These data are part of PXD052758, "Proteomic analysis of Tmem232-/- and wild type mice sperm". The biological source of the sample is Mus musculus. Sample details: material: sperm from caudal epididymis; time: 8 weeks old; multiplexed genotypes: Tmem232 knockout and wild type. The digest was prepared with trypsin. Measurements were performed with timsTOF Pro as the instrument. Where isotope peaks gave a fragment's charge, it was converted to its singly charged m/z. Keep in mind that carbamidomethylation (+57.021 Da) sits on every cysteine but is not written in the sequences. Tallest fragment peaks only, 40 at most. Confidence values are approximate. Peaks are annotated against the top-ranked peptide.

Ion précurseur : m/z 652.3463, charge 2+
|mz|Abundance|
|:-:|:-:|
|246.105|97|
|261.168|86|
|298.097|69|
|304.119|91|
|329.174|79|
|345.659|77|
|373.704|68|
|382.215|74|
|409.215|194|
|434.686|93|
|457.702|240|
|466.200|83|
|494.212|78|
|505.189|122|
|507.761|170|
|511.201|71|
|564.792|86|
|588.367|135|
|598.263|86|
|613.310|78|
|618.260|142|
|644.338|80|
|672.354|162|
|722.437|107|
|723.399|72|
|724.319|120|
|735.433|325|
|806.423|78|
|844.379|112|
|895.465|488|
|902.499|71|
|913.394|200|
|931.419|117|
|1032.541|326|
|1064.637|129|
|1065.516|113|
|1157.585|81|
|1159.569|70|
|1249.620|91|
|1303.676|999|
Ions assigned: 298.097 int HC; 409.215 b4; 457.702 b8-NH3++; 466.200 b8++; 507.761 y8-H2O++; 564.792 y9-NH3++; 588.367 y5; 735.433 y6; 844.379 b7; 895.465 y7; 913.394 b8-H2O; 931.419 b8; 1032.541 y8; 1157.585 b10; 1303.676 parent
Best candidate: GTLHCFQSIIK
P(correct): 99%
Could also be: -
Theoretical neutral mass: 1302.6754 Da | Matched intensity: 61% | Precursor neutral mass: 1302.678 Da